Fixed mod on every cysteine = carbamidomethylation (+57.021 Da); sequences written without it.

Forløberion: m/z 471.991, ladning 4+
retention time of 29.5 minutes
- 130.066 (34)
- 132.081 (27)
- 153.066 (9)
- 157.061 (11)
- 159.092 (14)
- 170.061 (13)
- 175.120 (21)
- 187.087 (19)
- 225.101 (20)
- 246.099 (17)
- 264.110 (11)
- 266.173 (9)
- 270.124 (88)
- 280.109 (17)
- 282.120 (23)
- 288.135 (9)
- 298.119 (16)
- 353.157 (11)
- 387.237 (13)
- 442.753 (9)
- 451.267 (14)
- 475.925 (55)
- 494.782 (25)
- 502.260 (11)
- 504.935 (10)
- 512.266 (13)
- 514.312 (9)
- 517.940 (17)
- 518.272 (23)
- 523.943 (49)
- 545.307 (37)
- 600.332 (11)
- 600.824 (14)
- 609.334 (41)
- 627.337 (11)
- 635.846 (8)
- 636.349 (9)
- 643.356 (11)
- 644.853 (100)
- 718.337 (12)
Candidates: {"EWGSHAQTSQIQ[+0.9840]SIRR": 0.98}
Mods: deamidation on Q12 | Formula: C79H125N27O27 | Matched intensity: 63% | Protein match: Beta-crystallin A3 (CRYBA1, P05813) | Stretches of unproven order: E1-W2, I11-Q12, S13-R15
Labelled peaks:
175.120 → y1
266.173 → y4++
387.237 → y6++
451.267 → y7++
494.782 → y8++
545.307 → y9++
609.334 → y10++
644.853 → y11++
475.925 → y12+++
504.935 → y13+++
523.943 → y14+++
514.312 → y4-NH3
643.356 → y5-NH3
442.753 → y7-NH3++
600.332 → y10-H2O++
600.824 → y10-NH3++
635.846 → y11-H2O++
298.119 → b2-H2O
288.135 → a2
225.101 → SH internal
264.110 → GSH-H2O internal
282.120 → GSH internal
353.157 → GSHA internal
159.092 → imm. W
636.349 → y11-H2O++ isotope

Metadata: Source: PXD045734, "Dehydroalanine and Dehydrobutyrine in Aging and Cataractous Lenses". Sample origin: Homo sapiens. The study quantifies dehydroalanine and dehydrobutyrine modifications on human lens proteins as a function of donor age and age-related nuclear cataract. Lenses from donors of different age groups, with or without cataract, were dissected into regions and fractionated by solubility before label-free proteomics. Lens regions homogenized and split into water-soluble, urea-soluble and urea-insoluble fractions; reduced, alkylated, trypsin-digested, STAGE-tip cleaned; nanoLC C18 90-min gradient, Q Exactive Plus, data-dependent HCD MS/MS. Recorded for this sample: material: lens fiber cells; extract: urea-insoluble fraction; lens region: outer nucleus. The sample was digested using trypsin. Precursors were fragmented using HCD.